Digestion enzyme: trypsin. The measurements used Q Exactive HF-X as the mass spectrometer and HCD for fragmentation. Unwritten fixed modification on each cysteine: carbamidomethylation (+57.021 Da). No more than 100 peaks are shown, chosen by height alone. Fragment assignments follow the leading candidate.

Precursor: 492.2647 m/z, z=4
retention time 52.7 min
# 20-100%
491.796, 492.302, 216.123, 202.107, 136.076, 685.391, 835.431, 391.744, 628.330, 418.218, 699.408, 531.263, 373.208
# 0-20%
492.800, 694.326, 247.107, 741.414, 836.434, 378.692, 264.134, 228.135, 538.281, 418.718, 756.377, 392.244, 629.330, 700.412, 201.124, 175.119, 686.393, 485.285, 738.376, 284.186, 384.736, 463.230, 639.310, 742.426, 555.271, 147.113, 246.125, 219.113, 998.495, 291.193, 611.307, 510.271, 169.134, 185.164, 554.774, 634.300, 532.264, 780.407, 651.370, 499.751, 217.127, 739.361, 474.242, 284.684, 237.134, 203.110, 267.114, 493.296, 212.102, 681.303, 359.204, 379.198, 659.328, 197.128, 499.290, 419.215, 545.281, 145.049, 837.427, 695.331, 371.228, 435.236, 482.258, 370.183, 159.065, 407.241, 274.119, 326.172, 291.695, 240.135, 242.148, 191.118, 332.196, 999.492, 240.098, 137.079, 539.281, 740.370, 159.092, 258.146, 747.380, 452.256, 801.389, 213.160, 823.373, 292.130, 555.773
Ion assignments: y1 +K = 147.113; y3 +PE = 373.208; y4 +H = 510.271; y5 +E = 639.310; y6 +V = 738.376; y7 +P = 835.431; y7^2 = 418.218; y8 +Y = 998.495; y8^2 = 499.751; b2 +KE = 258.146; b3 +L = 371.228; b4 +Q = 499.290; b5 +E = 628.330; b6 +L = 741.414; y9-18^2 = 554.774; y9-17^2 = 555.271; b2-18 = 240.135; b4-17 = 482.258; b5-17 = 611.307; b14-17^2 = 837.427; internal PVE = 326.172; internal PVEH = 463.230; immonium Y = 136.076; immonium Y M+1 = 137.079; y7^2 M+1 = 418.718; y7^2 M+2 = 419.215; y9-17^2 M+1 = 555.773; b5 M+1 = 629.330; y7 M+1 = 836.434; y8 M+1 = 999.492
Peptide matches:
  KELQELVQYPVEHPEK (99%)
PTMs: none | Molecular formula: C89H140N22O28 | Calculated mass: 1965.0207 Da | Mass error: +4.5 ppm | Matched intensity: 29% | Backbone bonds with an ion: 12 of 15